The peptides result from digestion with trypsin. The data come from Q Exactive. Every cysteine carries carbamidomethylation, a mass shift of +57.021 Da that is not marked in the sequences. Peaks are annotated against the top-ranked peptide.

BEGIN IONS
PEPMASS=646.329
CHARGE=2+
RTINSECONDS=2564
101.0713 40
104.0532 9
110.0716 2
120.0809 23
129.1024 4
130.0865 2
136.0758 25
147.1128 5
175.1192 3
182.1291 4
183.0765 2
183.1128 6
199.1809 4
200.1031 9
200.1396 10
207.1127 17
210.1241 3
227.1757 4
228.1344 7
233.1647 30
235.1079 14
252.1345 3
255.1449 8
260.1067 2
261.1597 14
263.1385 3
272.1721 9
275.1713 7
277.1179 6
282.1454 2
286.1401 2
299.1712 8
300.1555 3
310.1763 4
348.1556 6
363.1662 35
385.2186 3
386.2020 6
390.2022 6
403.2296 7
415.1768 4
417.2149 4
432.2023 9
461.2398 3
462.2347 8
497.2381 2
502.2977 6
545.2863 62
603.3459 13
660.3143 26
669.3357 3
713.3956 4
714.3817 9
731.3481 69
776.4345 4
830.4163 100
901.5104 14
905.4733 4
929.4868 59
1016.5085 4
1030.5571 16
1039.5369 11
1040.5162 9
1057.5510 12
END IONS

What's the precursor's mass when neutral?
1290.643 Da, the result of (m/z minus 1.00728) times 2.

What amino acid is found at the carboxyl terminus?
R (arginine).

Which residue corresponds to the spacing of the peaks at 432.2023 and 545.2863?
The two peaks differ by 113.0840; this matches leucine or isoleucine (L/I), residue mass 113.0841.

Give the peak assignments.
101.0713,Q immonium
136.0758,Y immonium
175.1192,y1+
200.1031,AQ internal
200.1396,QV-CO internal
207.1127,a2+
228.1344,QV internal
235.1079,b2+
255.1449,y2-NH3+
272.1721,y2+
286.1401,VAD internal
299.1712,AQV internal
300.1555,ADI internal
363.1662,b3+
415.1768,y3-NH3+
432.2023,y3+
462.2347,b4+
545.2863,y4+
660.3143,y5+
731.3481,y6+
830.4163,y7+
929.4868,y8+
1039.5369,y9-H2O+
1040.5162,y9-NH3+
1057.5510,y9+

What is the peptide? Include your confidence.
YAQVVADICPR
Reliability: secure, 99%

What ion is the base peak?
At m/z 830.4163 the ion is y7+, which denotes the last 7 residues (VADICPR), charge 1+.

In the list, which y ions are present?
y1, y2, y3, y4, y5, y6, y7, y8 and y9.

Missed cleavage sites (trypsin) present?
No site was missed.